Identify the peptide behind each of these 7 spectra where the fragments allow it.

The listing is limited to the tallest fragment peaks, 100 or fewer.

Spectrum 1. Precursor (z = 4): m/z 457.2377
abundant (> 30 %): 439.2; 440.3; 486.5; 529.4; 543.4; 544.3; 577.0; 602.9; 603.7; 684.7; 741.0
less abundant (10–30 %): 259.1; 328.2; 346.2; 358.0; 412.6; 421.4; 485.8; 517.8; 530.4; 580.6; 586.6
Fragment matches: none
Call: none found

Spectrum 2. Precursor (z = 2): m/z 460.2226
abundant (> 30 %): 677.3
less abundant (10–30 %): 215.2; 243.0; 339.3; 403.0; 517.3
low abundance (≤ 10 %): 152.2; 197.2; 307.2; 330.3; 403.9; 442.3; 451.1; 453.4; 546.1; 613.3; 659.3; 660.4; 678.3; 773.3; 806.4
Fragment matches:
- 307.2: y2 +C(cam)K
- 517.3: y4 +PL
- 677.3: y5 +C(cam)
- 339.3: y5++
- 806.4: y6 +E
- 243.0: b2 +LE
- 403.0: b3 +C(cam)
- 613.3: b5 +PL
- 773.3: b6 +C(cam)
- 659.3: y5-H2O
- 660.4: y5-NH3
- 215.2: a2
- 451.1: p-H2O++
- 403.9: b3 M+1
- 678.3: y5 M+1
Call: LEC(cam)PLC(cam)K (prob. 95%)
Modified residues: carbamidomethylation on C3 and carbamidomethylation on C6; Calculated monoisotopic mass: 918.4303 Da; Explained intensity: 94%; Stretches of unproven order: P4-L5

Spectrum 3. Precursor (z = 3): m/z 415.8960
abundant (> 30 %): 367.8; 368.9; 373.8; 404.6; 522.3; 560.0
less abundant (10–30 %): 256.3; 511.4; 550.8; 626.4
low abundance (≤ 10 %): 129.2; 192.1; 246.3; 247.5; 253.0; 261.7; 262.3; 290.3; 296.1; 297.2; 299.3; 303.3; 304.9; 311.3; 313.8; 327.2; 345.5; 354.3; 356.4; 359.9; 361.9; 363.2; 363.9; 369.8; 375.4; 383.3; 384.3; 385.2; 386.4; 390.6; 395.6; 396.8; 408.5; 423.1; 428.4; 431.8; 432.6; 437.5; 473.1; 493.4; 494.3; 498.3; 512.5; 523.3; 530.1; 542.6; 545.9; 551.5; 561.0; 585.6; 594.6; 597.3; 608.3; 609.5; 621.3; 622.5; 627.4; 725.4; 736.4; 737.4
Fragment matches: none
Call: no peptide assigned

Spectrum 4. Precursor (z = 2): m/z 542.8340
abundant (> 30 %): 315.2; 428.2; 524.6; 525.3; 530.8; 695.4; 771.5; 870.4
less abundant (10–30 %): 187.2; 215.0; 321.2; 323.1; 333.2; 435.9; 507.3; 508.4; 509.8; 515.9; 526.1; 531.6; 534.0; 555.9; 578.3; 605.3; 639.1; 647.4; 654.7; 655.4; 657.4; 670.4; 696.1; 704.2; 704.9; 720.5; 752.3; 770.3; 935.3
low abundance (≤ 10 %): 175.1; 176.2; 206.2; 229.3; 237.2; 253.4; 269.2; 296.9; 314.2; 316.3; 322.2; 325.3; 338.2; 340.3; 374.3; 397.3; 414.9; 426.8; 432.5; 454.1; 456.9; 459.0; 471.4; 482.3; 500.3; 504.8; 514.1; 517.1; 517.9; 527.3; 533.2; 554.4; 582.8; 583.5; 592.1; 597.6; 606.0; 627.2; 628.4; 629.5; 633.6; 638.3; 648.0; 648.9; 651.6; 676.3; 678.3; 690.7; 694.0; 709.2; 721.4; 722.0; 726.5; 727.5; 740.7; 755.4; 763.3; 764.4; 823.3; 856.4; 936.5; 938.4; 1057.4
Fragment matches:
- 315.2: y3 +PAK
- 428.2: y4 +L
- 670.4: y6 +EI
- 771.5: y7 +T
- 870.4: y8 +V
- 435.9: y8++
- 215.0: b2 +TI
- 314.2: b3 +V
- 657.4: b6 +TEI
- 397.3: b4-H2O
- 187.2: a2
- 534.0: p-H2O++
Call: TIVTEILPAK (prob. 90%)
Modified residues: none; Calculated monoisotopic mass: 1083.6540 Da; Explained intensity: 28%; Stretches of unproven order: T1-I2, E5-I6, P8-K10

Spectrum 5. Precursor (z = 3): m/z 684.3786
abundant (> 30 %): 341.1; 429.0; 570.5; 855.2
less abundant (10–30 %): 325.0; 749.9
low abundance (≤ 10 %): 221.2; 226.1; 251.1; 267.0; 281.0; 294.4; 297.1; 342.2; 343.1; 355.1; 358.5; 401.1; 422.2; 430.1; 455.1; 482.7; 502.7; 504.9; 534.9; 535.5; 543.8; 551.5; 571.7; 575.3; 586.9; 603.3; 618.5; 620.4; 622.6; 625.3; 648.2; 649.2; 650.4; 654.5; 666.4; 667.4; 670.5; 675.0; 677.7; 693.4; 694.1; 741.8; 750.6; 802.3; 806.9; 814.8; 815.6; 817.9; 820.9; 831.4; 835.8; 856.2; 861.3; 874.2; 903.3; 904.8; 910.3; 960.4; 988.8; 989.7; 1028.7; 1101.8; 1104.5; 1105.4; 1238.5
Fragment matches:
- 693.4: y11++
- 749.9: y12++ +L
- 855.2: y14++ +PL
- 570.5: y14+++
- 904.8: y15++ +V
- 343.1: b3 +ENV
- 666.4: b6 +PLL
- 650.4: b11++
- 325.0: b3-H2O or b6-H2O++
Call: ENVPLLFPIFESYLNKK (prob. 99%)
Modified residues: none; Calculated monoisotopic mass: 2050.1139 Da; Explained intensity: 53%; Stretches of unproven order: E1-N2, P4-L5, F7-E11, S12-K17

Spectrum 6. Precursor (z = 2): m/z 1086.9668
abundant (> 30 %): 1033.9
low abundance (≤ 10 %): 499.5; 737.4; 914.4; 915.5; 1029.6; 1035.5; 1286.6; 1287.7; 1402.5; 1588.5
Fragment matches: none
Call: not identified

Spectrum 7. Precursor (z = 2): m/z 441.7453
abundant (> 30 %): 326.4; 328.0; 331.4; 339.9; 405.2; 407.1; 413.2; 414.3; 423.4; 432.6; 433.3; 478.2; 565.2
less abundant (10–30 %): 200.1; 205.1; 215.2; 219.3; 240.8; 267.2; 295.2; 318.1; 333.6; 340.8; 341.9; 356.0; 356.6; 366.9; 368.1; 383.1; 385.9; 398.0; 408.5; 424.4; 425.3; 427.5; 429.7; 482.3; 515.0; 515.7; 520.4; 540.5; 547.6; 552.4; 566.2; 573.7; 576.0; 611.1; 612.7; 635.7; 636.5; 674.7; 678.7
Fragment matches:
- 331.4: y3 +VGR
- 478.2: y4 +F
- 565.2: y5 +S
- 339.9: y6++ +I
- 413.2: y7++ +F
- 205.1: b2 +GF
- 318.1: b3 +I
- 405.2: b4 +S
- 552.4: b5 +F
- 432.6: p-H2O++
- 566.2: y5 M+1
Call: GFISFVGR (prob. 70%)

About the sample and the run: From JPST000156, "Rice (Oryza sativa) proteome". Organism(s): Oryza sativa. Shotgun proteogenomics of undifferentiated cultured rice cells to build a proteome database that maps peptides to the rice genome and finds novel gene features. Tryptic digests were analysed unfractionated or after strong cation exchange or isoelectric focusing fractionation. Proteolytic enzyme: trypsin. The peptides were measured on LTQ Orbitrap. MS2 resolution: low (0.5 m/z tolerance).